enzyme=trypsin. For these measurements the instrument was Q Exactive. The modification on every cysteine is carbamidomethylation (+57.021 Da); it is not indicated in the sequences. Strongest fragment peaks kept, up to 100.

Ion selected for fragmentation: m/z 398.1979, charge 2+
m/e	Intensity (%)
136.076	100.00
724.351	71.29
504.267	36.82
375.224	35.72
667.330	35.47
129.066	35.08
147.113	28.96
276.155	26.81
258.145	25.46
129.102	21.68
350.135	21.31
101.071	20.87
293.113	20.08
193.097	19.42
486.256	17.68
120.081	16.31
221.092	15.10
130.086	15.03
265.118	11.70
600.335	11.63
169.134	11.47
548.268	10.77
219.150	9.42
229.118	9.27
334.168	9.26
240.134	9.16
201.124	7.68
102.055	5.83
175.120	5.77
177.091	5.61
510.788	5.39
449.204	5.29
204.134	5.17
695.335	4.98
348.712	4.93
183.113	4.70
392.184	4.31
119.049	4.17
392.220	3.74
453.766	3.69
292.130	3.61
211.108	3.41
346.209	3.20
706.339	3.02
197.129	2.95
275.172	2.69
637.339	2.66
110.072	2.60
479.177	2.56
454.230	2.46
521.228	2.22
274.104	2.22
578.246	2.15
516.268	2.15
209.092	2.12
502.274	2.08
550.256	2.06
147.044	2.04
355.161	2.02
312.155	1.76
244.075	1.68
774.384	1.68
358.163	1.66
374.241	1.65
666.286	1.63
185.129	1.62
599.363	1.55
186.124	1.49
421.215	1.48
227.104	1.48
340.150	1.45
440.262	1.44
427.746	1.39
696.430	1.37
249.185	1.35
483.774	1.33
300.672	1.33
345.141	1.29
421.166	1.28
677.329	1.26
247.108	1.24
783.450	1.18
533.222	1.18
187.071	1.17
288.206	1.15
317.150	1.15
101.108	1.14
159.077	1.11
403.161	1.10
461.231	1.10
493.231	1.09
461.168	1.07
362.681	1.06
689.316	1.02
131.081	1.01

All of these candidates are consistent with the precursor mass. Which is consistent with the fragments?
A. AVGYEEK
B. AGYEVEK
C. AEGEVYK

Option B, AGYEVEK. How many b and y ions match? 4 for A, 10 for B and 3 for C.

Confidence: secure
Ions assigned: 101.071 -> a2, 101.108 -> imm K, 102.055 -> imm E, 129.066 -> b2, 129.102 -> y1-H2O, 130.086 -> y1-NH3, 136.076 -> imm Y, 147.113 -> y1, 193.097 -> int GY-CO, 201.124 -> int EV-CO, 211.108 -> int EV-H2O, 221.092 -> int GY, 229.118 -> int EV, 258.145 -> y2-H2O, 265.118 -> int YE-CO, 276.155 -> y2, 292.130 -> b3, 293.113 -> int YE, 334.168 -> y5 2+, 340.150 -> int EVE-H2O, 350.135 -> int GYE, 358.163 -> int EVE, 362.681 -> y6 2+, 375.224 -> y3, 392.184 -> int YEV, 403.161 -> b4-H2O, 449.204 -> int GYEV, 486.256 -> y4-H2O, 504.267 -> y4, 521.228 -> int YEVE, 667.330 -> y5, 706.339 -> y6-H2O, 724.351 -> y6